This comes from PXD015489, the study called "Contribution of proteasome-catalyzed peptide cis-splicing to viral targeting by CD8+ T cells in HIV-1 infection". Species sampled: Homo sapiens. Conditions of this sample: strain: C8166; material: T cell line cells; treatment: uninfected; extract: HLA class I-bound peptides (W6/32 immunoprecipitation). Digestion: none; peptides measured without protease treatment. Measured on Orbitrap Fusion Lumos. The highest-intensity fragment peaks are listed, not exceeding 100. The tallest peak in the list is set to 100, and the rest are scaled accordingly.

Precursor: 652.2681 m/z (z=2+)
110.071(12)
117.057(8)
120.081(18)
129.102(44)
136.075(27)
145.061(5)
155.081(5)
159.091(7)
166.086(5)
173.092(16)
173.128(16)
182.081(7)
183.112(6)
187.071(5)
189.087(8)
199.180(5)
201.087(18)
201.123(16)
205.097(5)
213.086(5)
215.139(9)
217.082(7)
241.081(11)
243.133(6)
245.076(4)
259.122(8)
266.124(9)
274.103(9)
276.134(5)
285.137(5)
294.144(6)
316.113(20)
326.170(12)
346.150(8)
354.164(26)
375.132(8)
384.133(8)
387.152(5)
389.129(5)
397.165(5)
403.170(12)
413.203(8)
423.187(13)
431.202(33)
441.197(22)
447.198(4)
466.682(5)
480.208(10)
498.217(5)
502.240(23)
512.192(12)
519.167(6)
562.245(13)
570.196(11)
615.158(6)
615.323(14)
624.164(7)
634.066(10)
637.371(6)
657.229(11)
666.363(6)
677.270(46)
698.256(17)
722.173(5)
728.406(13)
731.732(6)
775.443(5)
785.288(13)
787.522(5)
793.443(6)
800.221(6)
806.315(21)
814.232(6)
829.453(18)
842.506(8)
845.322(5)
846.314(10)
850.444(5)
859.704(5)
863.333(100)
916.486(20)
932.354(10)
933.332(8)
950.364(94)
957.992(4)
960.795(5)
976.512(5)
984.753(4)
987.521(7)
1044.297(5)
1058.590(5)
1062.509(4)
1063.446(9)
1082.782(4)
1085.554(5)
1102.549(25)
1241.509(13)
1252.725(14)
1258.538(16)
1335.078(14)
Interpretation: [Gln->pyro-Glu]-QELSGEDMHQF (confidence 0.99)
Mods: cyclisation to pyroglutamate on the N-terminus | Chemical formula: C55H78N14O21S | Mass error: +2.3 ppm | Explained intensity: 52% | Bond coverage: 9 of 10 | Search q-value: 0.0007 | Protein's organism: Homo sapiens | Measured neutral mass: 1302.522 Da
Assignments: 166.086 is y_1 | 294.144 is y_2 | 431.202 is y_3 | 562.245 is y_4 | 677.270 is y_5 | 806.315 is y_6 | 863.333 is y_7 | 950.364 is y_8 | 1063.446 is y_9 | 241.081 is b_2 | 354.164 is b_3 | 441.197 is b_4 | 498.217 is b_5 | 276.134 is y_2-H2O | 845.322 is y_7-H2O | 846.314 is y_7-NH3 | 932.354 is y_8-H2O | 933.332 is y_8-NH3 | 466.682 is y_8-H2O^2 | 423.187 is b_4-H2O | 480.208 is b_5-H2O | 213.086 is a_2 | 326.170 is a_3 | 413.203 is a_4 | 145.061 is int SG | 173.128 is int LS-CO | 183.112 is int LS-H2O | 187.071 is int GE | 201.123 is int LS | 215.139 is int EL-CO | 217.082 is int ED-CO | 243.133 is int EL | 245.076 is int ED | 266.124 is int HQ | 274.103 is int SGE | 384.133 is int DMH | 389.129 is int SGED | 397.165 is int MHQ | 512.192 is int DMHQ | 110.071 is Imm-H | 120.081 is Imm-F